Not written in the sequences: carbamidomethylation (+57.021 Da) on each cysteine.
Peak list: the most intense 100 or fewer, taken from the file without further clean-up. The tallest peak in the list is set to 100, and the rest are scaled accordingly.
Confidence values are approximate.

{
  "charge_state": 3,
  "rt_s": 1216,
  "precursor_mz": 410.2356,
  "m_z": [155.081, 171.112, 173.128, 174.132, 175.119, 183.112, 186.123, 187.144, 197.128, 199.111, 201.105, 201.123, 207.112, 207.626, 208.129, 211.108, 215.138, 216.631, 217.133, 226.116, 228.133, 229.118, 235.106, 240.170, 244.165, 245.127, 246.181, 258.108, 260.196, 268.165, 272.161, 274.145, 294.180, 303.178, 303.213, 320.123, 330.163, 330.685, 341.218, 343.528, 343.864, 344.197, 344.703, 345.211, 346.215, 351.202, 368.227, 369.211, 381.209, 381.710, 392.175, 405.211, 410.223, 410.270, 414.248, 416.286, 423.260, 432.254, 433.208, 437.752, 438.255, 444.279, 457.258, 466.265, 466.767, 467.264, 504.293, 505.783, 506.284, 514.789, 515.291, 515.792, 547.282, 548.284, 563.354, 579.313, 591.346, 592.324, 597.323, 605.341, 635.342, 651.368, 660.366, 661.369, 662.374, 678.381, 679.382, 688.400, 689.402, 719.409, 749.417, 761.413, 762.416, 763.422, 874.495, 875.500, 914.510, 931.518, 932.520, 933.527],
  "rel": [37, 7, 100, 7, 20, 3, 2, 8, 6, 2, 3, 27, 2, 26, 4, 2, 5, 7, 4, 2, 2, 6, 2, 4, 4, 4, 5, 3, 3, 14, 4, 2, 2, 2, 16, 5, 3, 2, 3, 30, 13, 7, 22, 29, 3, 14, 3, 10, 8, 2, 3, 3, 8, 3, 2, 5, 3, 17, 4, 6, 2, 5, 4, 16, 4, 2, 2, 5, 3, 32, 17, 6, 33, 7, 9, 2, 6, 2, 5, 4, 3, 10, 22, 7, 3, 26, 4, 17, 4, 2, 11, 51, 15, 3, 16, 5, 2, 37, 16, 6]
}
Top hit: SLPGITIDEKR (prob. 50%) or SLPGLTIDEKR (prob. 50%)
Mass alone cannot separate the I and L versions.
Measured neutral mass: 1227.685 Da
Assignments (top candidate): 173.128: a2 | 761.413: y6 | 155.081: int PG | 931.518: y8 | 547.282: y4 | 514.789: y9^2+ | 343.528: y9^3+ | 201.123: b2 | 207.626: y3-H2O^2+ | 660.366: y5 | 175.119: y1 | 515.291: y9^2+ iso1 | 432.254: y3 | 932.520: y8 iso1 | 466.265: y8^2+ | 303.213: y2 | 874.495: y7 | 762.416: y6 iso1 | 268.165: int LPG | 343.864: y9^3+ iso1 | 369.211: int PGIT | 187.144: int IT-CO | 381.209: y6^2+ | 548.284: y4 iso1 | 344.197: y9^3+ iso2 | 174.132: a2 iso1 | 661.369: y5 iso1 | 216.631: y3^2+ | 171.112: int GI | 515.792: y9^2+ iso2 | 437.752: y7^2+ | 197.128: int IT-H2O | 933.527: y8 iso2 | 229.118: int ID | 215.138: int IT | 597.323: int PGITID | 505.783: y9-H2O^2+ | 875.500: y7 iso1 | 208.129: y3-H2O^2+ iso1 | 272.161: int GIT | 457.258: y8-H2O^2+ | 466.767: y8^2+ iso1 | 217.133: y3^2+ iso1 | 763.422: y6 iso2 | 506.284: y9-H2O^2+ iso1 | 662.374: y5 iso2 | 330.163: int TID | 183.112: b2-H2O | 438.255: y7^2+ iso1 | 381.710: y6^2+ iso1 | 467.264: y8^2+ iso2 | 274.145: y4^2+ | 414.248: y3-H2O | 330.685: y5^2+

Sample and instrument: Material from Nicotiana benthamiana was analysed. Experimental condition: material: leaf; treatment: biotin labelling; extract: streptavidin enrichment of biotinylated proteins. The sample was digested using trypsin. Note that the data were acquired on Q Exactive with HCD fragmentation.